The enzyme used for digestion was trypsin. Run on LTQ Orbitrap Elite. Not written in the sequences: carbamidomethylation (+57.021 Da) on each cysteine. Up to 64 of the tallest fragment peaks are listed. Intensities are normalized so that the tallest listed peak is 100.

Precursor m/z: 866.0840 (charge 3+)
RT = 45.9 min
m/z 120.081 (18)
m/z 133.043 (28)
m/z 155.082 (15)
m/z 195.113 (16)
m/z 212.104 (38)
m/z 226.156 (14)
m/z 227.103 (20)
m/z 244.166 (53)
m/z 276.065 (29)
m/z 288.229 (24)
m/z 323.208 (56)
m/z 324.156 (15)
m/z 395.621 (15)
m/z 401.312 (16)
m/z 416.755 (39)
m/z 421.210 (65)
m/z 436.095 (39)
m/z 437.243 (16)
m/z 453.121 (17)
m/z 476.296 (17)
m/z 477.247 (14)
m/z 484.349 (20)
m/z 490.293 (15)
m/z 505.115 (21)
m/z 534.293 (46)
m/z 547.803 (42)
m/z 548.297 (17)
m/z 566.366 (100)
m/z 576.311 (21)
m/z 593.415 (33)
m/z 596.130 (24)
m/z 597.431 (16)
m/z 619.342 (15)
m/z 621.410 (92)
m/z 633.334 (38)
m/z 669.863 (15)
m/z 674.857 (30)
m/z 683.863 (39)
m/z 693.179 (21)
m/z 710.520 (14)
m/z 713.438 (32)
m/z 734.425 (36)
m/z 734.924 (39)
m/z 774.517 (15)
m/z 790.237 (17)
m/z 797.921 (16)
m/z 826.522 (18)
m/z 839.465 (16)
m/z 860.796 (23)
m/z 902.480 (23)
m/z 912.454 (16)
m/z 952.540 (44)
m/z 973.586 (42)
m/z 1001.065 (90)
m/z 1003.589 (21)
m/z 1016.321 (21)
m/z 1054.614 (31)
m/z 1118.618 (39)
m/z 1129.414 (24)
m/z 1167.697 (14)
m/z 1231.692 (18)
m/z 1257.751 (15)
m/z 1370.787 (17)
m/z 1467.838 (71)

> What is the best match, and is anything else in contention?
#1 CDCCPPPELPGGPSVFIFPPKPK, probability 0.99

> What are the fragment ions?
120.081 [immonium F] | 133.043 [a1] | 212.104 [int. PGG] | 226.156 [y2-H2O] | 244.166 [y2] | 276.065 [b2] | 323.208 [int. PPK] | 324.156 [int. PPE] | 421.210 [int. PPPE] | 436.095 [b3] | 437.243 [int. PPEL] | 534.293 [int. PPPEL] | 566.366 [y5] | 596.130 [b4] | 693.179 [b5] | 713.438 [y6] | 734.425 [y14²⁺] | 734.924 [y14²⁺+i] | 790.237 [b6] | 826.522 [y7] | 952.540 [y18²⁺] | 973.586 [y8] | 1001.065 [y19²⁺] | 1016.321 [b8] | 1129.414 [b9] | 1370.787 [y13] | 1467.838 [y14]

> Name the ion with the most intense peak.
The peak at m/z 566.366 is the ion y5, which here means the last 5 residues (PPKPK), charge 1+.

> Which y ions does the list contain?
y2, y5, y6, y7, y8, y13, y14, y18 and y19.

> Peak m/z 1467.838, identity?
The m/z 1467.838 peak is y14, meaning the last 14 residues (PGGPSVFIFPPKPK), charge 1+.